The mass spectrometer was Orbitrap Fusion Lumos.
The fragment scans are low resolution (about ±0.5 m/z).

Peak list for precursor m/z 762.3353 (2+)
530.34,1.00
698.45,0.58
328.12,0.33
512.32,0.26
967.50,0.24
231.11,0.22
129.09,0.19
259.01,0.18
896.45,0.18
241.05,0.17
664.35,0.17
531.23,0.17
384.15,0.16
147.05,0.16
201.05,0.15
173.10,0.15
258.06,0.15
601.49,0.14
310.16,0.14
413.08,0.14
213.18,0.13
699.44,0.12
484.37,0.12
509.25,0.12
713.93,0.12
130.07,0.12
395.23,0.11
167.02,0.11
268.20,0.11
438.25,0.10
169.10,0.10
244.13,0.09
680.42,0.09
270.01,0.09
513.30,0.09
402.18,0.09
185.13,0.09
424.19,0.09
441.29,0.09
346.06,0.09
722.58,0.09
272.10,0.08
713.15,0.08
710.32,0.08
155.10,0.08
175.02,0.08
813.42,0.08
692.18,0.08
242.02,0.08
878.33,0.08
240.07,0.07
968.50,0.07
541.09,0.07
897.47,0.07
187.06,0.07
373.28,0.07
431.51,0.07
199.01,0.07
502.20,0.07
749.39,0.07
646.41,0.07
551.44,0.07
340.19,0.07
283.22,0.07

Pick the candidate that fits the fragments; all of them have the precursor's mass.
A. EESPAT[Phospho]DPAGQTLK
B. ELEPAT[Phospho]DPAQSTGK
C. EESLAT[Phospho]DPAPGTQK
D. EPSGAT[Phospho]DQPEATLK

C (EESLAT[Phospho]DPAPGTQK).

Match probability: 98%
Matched peaks: y1-H2O 129.09; y1 147.05; a2 231.11; b2-H2O 241.05; b2 259.01; b3-H2O 328.12; b3 346.06; b4-H2O 441.29; a5 502.20; b5-H2O or y5-H2O 512.32; y5 or b5 530.34; y11-H3PO4 2+ 541.09; y6 601.49; y7-H2O 680.42; y7 698.45; y7 13C 699.44; y8 813.42; b9-H3PO4 or y9-H3PO4 896.45; y10-H3PO4 967.50; y10-H3PO4 13C 968.50